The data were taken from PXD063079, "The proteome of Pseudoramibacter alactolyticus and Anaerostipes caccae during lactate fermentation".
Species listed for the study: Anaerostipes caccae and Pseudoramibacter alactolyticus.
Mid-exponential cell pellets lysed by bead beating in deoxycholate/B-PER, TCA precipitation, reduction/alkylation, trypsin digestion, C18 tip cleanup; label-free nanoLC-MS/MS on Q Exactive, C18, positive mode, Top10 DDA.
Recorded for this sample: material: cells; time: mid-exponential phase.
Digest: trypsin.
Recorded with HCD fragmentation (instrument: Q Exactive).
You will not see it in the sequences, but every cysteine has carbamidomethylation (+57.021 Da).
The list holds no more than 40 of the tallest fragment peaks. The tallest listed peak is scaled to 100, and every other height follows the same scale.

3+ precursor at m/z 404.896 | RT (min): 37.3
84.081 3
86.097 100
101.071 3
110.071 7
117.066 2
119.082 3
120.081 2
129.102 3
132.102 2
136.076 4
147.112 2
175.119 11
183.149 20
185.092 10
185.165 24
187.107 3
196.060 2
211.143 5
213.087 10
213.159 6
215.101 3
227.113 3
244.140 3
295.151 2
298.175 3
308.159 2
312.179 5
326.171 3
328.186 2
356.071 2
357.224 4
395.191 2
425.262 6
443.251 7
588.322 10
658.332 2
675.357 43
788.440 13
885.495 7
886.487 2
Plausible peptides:
1. IVDPISYLHR, 0.99
Modified residues: none
Monoisotopic mass: 1211.6663 Da
Intensity explained: 89%
Source protein: Adenylosuccinate synthetase (purA, E6MJV0)
Stretches of unproven order: I1-V2
Fragment matches:
immonium L/I 86.097
immonium H 110.071
immonium Y 136.076
y1+ 175.119
int(PI-CO) 183.149
int(DP-CO) 185.092
a2+ 185.165
int(VD-CO) 187.107
int(PI) 211.143
int(DP) 213.087
b2+ 213.159
int(VD) 215.101
y2-NH3+ 295.151
int(PIS) 298.175
y2+ 312.179
int(DPI) 326.171
b3+ 328.186
y3+ 425.262
y7++ 443.251
y4+ 588.322
y5-NH3+ 658.332
y5+ 675.357
y6+ 788.440
y7+ 885.495